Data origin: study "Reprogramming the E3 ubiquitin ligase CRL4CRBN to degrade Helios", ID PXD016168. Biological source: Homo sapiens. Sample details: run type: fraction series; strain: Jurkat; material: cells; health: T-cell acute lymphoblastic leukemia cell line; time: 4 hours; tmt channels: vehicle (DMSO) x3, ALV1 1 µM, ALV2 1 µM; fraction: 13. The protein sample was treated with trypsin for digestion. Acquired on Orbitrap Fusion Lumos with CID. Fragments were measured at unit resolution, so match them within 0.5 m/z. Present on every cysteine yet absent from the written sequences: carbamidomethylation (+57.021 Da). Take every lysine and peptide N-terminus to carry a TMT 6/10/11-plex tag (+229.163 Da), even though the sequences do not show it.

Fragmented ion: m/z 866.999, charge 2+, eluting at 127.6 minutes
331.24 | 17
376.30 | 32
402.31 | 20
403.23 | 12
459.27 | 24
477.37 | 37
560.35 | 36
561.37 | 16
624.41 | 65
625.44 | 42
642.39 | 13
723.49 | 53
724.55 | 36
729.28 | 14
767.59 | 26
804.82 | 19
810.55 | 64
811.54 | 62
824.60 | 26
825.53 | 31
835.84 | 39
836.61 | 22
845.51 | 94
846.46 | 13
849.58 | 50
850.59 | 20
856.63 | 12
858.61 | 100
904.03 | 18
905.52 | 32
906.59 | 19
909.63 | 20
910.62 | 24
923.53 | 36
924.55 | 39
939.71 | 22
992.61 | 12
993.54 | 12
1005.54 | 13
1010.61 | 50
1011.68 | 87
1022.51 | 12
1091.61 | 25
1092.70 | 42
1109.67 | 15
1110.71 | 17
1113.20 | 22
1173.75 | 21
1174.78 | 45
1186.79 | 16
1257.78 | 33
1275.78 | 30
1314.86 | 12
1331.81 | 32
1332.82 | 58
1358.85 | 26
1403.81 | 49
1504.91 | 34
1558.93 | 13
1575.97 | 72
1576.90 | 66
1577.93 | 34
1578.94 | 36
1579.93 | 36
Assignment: TAGTYTVSVFTK
Est. probability: 0.99
Other contenders: none
Formula: C74[13C]8H131N15[15N]2O23 | Theoretical neutral mass: 1731.9813 Da | Matched intensity: 31% | Species: Homo sapiens | Neutral mass: 1731.983 Da
Peak annotations: {"b1": 331.24, "y1": 376.30, "b2": 402.31, "b3": 459.27, "y2": 477.37, "b4": 560.35, "b4 13C": 561.37, "y3": 624.41, "y4": 723.49, "y5": 810.55, "b6": 824.60, "b7-H2O": 905.52, "b7-H2O 13C": 906.59, "y6": 909.63, "b7": 923.53, "y7-H2O or b8-H2O": 992.61, "y7": 1010.61, "b9-H2O": 1091.61, "b9": 1109.67, "y8": 1173.75, "y10": 1331.81}